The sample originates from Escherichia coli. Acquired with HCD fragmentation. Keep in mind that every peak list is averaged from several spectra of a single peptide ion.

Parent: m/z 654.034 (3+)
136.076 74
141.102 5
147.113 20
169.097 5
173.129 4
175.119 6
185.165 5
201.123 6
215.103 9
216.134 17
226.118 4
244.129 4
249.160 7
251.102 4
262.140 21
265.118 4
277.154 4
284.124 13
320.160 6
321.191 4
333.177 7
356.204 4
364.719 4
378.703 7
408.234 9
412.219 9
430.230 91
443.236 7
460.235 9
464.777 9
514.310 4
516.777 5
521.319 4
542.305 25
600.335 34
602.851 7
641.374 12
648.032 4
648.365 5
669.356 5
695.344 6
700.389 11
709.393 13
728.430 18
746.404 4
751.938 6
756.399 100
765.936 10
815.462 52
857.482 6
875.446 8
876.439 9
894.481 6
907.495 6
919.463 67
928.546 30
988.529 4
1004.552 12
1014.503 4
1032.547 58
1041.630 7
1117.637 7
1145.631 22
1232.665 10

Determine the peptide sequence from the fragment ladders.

Given a precursor m/z of 654.034 and a charge of 3+, the neutral mass equals 1959.080 Da.

y ladder from the C-terminus, baseline water + proton = 19.018:
y1 147.113: +128.095 = K
y2 262.140: +115.027 = D
y3 333.177: +71.037 = A
y4 430.230: +97.053 = P
y6 600.335: +170.105 = a mass that would fit A + V, or G + L/I
y7 728.430: +128.095 = K
y8 815.462: +87.032 = S
y9 928.546: +113.084 = L/I
y10 1041.630: +113.084 = L/I
Step from the last y ion to MH+: 918.46 = an unresolved gap

b series | from N-terminus | start H+ (1.007):
b? 356.204: +355.197 = an unresolved gap
b? 443.236: +87.032 = S
b? 542.305: +99.069 = V
b? 641.374: +99.069 = V
b? 756.399: +115.025 = D
b? 919.463: +163.064 = Y
b? 1032.547: +113.084 = L/I
b? 1145.631: +113.084 = L/I
b? 1232.665: +87.034 = S

Together the steps give [355.197]SVVDYLLSK[170.105]PADK, with each open stretch written as its mass. Any L could be I.

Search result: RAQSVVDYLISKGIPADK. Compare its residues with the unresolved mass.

355.197: RAQ, 355.197 by calculation
170.105: GI, 170.106 by calculation
The peptide's calculated mass is 1959.079 Da.

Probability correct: 99%
Matched peaks: 136.076 [imm(Y)]; 141.102 [int(PA-CO)]; 147.113 [y1]; 169.097 [int(PA)]; 173.129 [int(IS-CO)]; 201.123 [int(IS)]; 215.103 [int(VD)]; 216.134 [int(SK)]; 244.129 [y2-H2O]; 249.160 [int(YL-CO)]; 262.140 [y2]; 277.154 [int(YL)]; 284.124 [int(PAD)]; 321.191 [b6++]; 333.177 [y3]; 356.204 [b3]; 364.719 [y7++]; 378.703 [b7++]; 408.234 [y8++]; 412.219 [y4-H2O]; 430.230 [y4]; 443.236 [b4]; 460.235 [b8++]; 464.777 [y9++]; 514.310 [a5]; 516.777 [b9++]; 521.319 [y10++]; 542.305 [b5]; 600.335 [y6]; 602.851 [y11++]; 641.374 [b6]; 648.032 [parent-H2O+++]; 648.365 [parent-H2O+++ isotope]; 700.389 [b13-H2O++]; 709.393 [b13++]; 728.430 [y7]; 756.399 [b7]; 765.936 [b14++]; 815.462 [y8]; 907.495 [b17++]; 919.463 [b8]; 928.546 [y9]; 1004.552 [a9]; 1032.547 [b9]; 1041.630 [y10]; 1117.637 [a10]; 1145.631 [b10]; 1232.665 [b11]